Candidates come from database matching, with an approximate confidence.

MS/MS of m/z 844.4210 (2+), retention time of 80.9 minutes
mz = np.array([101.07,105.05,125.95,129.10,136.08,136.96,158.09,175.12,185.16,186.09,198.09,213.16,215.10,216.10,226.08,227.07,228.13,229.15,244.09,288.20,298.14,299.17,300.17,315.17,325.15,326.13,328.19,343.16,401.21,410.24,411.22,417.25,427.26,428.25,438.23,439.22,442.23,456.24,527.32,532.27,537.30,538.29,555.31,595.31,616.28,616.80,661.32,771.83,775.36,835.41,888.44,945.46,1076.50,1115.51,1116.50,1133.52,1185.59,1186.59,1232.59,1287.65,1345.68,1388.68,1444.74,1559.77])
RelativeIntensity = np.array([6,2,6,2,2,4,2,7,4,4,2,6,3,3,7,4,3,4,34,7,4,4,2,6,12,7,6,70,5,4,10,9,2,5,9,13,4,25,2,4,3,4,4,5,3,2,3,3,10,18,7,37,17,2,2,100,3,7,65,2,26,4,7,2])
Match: QDVIVGMGLNEDELR
Estimated probability: 99%
Protein's organism: Marchantia polymorpha
Measured neutral mass: 1686.827 Da
Order taken from the database: none
Peak assignments: 175.12 y1 | 288.20 y2 | 417.25 y3 | 532.27 y4 | 661.32 y5 | 775.36 y6 | 888.44 y7 | 945.46 y8 | 1076.50 y9 | 1133.52 y10 | 1232.59 y11 | 616.80 y11^2 | 1345.68 y12 | 1444.74 y13 | 1559.77 y14 | 244.09 b2 | 343.16 b3 | 456.24 b4 | 555.31 b5 | 158.09 y1-NH3 | 1115.51 y10-H2O | 1116.50 y10-NH3 | 226.08 b2-H2O | 227.07 b2-NH3 | 325.15 b3-H2O | 326.13 b3-NH3 | 438.23 b4-H2O | 439.22 b4-NH3 | 537.30 b5-H2O | 538.29 b5-NH3 | 595.31 b6-NH3 | 101.07 a1 | 216.10 a2 | 315.17 a3 | 428.25 a4 | 835.41 parent-H2O^2 | 185.16 int(VI-CO) | 213.16 int(VI) | 215.10 int(DV) | 228.13 int(LN) | 328.19 int(DVI) | 427.26 int(DVIV)

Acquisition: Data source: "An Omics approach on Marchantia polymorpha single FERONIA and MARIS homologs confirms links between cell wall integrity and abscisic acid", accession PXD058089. The sample was prepared from Marchantia polymorpha. Conditions of this sample: run type: fraction series; material: thallus with rhizoids; pooled conditions: Tak-1, Tak-2, Mpfer-1, Mpmri-1; extract: strong cation exchange fractionation; fraction: SCX fraction 5. Digestion: trypsin. The mass spectrometer used was Q Exactive Plus, with HCD as the fragmentation method.